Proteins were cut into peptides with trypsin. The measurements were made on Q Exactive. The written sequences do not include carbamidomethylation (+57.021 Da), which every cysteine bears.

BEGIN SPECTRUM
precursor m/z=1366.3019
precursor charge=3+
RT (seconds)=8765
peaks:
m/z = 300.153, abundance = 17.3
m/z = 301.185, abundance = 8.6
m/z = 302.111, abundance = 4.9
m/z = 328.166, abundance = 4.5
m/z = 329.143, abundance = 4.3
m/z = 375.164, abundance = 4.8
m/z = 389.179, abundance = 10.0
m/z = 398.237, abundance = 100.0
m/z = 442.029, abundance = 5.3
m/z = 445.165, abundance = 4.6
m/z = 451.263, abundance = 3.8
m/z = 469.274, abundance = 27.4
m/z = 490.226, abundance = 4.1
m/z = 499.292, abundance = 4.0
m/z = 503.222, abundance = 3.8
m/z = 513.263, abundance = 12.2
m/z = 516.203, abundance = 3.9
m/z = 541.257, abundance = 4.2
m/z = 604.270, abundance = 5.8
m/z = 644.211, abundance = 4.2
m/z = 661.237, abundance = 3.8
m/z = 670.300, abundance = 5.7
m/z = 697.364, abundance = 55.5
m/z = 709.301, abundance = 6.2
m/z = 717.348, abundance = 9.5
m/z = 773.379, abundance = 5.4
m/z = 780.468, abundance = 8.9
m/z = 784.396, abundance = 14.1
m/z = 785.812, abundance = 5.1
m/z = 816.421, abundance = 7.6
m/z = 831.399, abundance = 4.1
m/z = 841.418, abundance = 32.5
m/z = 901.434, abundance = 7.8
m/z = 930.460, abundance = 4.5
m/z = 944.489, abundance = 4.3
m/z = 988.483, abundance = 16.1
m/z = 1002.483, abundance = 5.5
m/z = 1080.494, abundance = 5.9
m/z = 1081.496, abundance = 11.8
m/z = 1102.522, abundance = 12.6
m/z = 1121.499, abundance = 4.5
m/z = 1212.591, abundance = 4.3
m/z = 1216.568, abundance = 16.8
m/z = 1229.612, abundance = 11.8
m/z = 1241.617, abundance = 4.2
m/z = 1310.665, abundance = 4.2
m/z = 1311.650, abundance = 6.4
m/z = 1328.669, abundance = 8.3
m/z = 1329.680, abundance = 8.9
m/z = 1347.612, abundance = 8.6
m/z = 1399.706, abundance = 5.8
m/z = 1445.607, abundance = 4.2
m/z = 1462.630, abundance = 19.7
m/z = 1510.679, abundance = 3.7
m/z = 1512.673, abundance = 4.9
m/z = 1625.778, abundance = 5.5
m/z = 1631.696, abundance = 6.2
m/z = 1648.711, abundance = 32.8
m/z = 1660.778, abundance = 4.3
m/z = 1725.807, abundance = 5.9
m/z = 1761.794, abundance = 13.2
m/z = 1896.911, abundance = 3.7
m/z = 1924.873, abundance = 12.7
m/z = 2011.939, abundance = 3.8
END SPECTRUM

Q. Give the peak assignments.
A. y3 +GPK (301.185), y4 +P (398.237), y5 +A (469.274), y7 +PM (697.364), y8 +S (784.396), y9 +G (841.418), y10 +F (988.483), y11 +N (1102.522), y12 +N (1216.568), y13 +M (1347.612), y14 +D (1462.630), y15 +W (1648.711), y16 +I (1761.794), b3 +ALD (300.153), b5 +VN (513.263), b7 +PY (773.379), b8 +Q (901.434), b9 +T (1002.483), b11 +NL (1229.612), b12 +V (1328.669), b13 +A (1399.706), y14-NH3 (1445.607), y15-NH3 (1631.696), b12-H2O (1310.665), b12-NH3 (1311.650), int. WD (302.111), int. DVN (329.143), int. NPY (375.164), int. PYQ (389.179), int. PYQT (490.226), int. NPYQ (503.222), int. PYQTN (604.270), int. PYQTNL (717.348), b12 isotope (1329.680)

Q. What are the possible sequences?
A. ALDVNPYQTNLVASGGNESEIYIWDMNNFGSPMAPGPK (0.99)

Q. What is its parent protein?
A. Protein transport protein Sec31A (SEC31A, A0A671WPR0), residues 127 to 164.